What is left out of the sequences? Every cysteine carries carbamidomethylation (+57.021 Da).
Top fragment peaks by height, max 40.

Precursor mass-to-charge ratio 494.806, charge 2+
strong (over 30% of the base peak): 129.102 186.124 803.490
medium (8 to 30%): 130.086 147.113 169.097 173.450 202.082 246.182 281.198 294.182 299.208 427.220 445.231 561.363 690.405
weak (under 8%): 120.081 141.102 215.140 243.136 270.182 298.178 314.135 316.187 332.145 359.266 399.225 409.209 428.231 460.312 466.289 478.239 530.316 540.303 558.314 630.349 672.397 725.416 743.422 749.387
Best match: GKLETTIVK
Confidence: almost certain, 99%
Could also be: n/a
Modified residues: none
Chemical formula: C44H81N11O14
Theoretical neutral mass: 987.5964 Da
Intensity explained: 77%
Protein's organism: Fusobacterium nucleatum
Residues whose order the peaks leave open: none
Ions assigned: 129.102: y1-H2O, 130.086: y1-NH3, 147.113: y1, 169.097: b2-NH3, 186.124: b2, 215.140: int(TI), 243.136: int(LE), 246.182: y2, 281.198: b3-H2O, 298.178: int(TTI-H2O), 299.208: b3, 314.135: int(ETT-H2O), 316.187: int(TTI), 332.145: int(ETT), 359.266: y3, 445.231: int(LETT), 460.312: y4, 466.289: y8++, 561.363: y5, 630.349: b6, 672.397: y6-H2O, 690.405: y6, 725.416: b7-H2O, 743.422: b7, 803.490: y7

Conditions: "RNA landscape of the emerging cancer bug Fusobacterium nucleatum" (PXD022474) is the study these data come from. Sample organism: Fusobacterium nucleatum subsp. nucleatum ATCC 23726. Sample conditions: strain: ATCC 23726. Enzymatic digestion was performed using trypsin. Spectra were acquired by HCD fragmentation; the instrument was Orbitrap Fusion.